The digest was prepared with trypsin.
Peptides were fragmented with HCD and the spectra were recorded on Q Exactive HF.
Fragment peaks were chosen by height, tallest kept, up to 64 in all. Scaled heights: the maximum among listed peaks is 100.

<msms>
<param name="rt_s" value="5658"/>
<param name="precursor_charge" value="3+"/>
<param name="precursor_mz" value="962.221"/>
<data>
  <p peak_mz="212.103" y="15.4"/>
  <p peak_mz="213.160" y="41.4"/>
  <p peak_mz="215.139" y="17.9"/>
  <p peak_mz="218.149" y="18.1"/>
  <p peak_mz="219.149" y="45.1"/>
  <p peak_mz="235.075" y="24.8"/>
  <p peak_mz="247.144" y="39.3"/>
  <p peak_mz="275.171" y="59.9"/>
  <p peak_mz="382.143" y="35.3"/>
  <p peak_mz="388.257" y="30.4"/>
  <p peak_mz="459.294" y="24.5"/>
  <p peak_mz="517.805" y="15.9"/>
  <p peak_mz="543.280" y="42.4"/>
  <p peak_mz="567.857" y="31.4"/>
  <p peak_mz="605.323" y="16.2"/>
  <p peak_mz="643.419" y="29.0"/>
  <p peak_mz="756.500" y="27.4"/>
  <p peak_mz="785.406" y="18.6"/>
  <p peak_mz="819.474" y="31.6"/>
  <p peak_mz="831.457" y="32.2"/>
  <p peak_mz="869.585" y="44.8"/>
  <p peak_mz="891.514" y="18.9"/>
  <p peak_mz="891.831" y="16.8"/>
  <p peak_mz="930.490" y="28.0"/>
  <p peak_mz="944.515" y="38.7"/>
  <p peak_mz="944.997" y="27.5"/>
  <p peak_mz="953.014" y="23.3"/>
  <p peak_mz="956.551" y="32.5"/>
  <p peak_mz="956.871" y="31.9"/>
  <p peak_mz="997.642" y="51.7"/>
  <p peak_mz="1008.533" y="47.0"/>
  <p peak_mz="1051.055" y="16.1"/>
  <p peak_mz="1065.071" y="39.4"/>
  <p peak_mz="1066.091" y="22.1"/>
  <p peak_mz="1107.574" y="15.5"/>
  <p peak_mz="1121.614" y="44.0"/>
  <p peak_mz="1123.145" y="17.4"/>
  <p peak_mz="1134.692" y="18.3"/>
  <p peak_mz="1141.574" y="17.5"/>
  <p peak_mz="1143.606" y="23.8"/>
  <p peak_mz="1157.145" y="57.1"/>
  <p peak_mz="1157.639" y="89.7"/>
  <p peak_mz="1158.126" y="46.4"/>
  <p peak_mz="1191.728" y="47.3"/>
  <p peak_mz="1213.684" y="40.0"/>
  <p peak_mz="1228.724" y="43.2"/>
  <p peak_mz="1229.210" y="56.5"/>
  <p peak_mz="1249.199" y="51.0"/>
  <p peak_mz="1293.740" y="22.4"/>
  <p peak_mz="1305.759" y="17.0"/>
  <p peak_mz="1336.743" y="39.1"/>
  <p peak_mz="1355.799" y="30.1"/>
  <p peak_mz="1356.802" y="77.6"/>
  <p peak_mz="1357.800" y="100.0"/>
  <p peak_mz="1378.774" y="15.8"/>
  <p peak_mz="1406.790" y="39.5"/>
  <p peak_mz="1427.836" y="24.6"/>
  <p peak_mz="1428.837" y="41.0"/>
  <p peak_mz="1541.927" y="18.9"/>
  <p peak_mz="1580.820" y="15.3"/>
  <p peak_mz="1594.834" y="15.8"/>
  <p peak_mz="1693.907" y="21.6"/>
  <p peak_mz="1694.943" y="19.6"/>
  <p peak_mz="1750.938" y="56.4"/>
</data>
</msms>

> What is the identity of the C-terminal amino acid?
K, that is, lysine.

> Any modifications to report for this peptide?
Yes, specifically propionamide on C14.

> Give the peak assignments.
y2+ +AK (218.149); y3+ +G (275.171); y4+ +I (388.257); y5+ +A (459.294); y7+ +AL (643.419); y8+ +L (756.500); y9+ +L (869.585); y10+ +Q (997.642); y11+ +H (1134.692); y11++ (567.857); y12+ +G (1191.728); y21++ (1123.145); y23++ +PN (1228.724); y25++ +SE (1336.743); b2+ +VL (213.160); b13+ (1406.790); b14+ +C(+71.04) (1580.820); b15+ +L (1693.907); b16+ +G (1750.938); b17++ +H (944.515); b18++ +Q (1008.533); b19++ +L (1065.071); b20++ +L (1121.614); b21++ +A (1157.145); b22++ +L (1213.684); b23++ +A (1249.199); prec-NH3+++ (956.551); int. PN (212.103); int. VF-CO (219.149); int. VF (247.144); b21++ 13C (1157.639)

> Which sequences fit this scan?
VLSEPNPRPVFGIC(+71.04)LGHQLLALAIGAK
Est. probability: 85%
Lower-ranked matches: other [15%]

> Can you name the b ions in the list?
b2, b13, b14, b15, b16, b17, b18, b19, b20, b21, b22 and b23.

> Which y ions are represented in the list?
y2, y3, y4, y5, y7, y8, y9, y10, y11, y12, y21, y23 and y25.

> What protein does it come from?
Multifunctional protein CAD (CAD, P27708), residues 239 to 265.

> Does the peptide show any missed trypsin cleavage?
No site was missed.